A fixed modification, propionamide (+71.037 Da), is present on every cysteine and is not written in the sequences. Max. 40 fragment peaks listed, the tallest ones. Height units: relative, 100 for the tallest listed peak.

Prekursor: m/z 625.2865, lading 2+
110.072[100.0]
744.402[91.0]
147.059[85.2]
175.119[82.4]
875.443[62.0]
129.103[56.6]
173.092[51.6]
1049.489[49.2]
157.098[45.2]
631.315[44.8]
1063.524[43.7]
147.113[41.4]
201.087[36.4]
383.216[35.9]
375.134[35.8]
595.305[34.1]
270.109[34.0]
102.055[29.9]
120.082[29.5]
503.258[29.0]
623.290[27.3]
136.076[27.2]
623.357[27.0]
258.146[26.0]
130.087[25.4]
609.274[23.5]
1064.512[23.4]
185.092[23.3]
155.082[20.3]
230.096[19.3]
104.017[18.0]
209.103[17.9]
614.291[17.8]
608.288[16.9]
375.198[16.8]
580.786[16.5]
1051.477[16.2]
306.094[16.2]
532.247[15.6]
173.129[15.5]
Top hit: AECMLQQAER
Match confidence: almost certain, 99%
Molecular formula: C49H84N16O18S2
Precursor mass error: -0.5 ppm
Intensity explained: 38%
Backbone bonds with an ion: 7 of 9
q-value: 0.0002
Protein's organism: Homo sapiens
Precursor neutral mass: 1248.558 Da
Order not fixed by the main ion series: A1-E2, A8-E9
Annotated peaks:
110.072[100.0] unassigned
744.402[91.0] y6
147.059[85.2] unassigned
175.119[82.4] y1
875.443[62.0] y7
129.103[56.6] unassigned
173.092[51.6] a2
1049.489[49.2] y8
157.098[45.2] unassigned
631.315[44.8] y5
1063.524[43.7] unassigned
147.113[41.4] unassigned
201.087[36.4] b2
383.216[35.9] unassigned
375.134[35.8] b3
595.305[34.1] unassigned
270.109[34.0] unassigned
102.055[29.9] E immonium
120.082[29.5] unassigned
503.258[29.0] y4
623.290[27.3] unassigned
136.076[27.2] unassigned
623.357[27.0] unassigned
258.146[26.0] unassigned
130.087[25.4] unassigned
609.274[23.5] unassigned
1064.512[23.4] unassigned
185.092[23.3] unassigned
155.082[20.3] unassigned
230.096[19.3] unassigned
104.017[18.0] unassigned
209.103[17.9] unassigned
614.291[17.8] y5-NH3
608.288[16.9] unassigned
375.198[16.8] y3
580.786[16.5] unassigned
1051.477[16.2] unassigned
306.094[16.2] unassigned
532.247[15.6] unassigned
173.129[15.5] unassigned

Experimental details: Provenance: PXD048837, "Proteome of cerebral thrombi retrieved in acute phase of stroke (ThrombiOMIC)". Derived from Homo sapiens. The sample: material: cerebral thrombus; clinical group: acute ischemic stroke with large vessel occlusion; treatment: mechanical thrombectomy; extract: gel portion 130-40 kDa, in-gel tryptic digest. The peptides come from proteins digested with trypsin. Peptides were fragmented with HCD and the spectra were recorded on Q Exactive.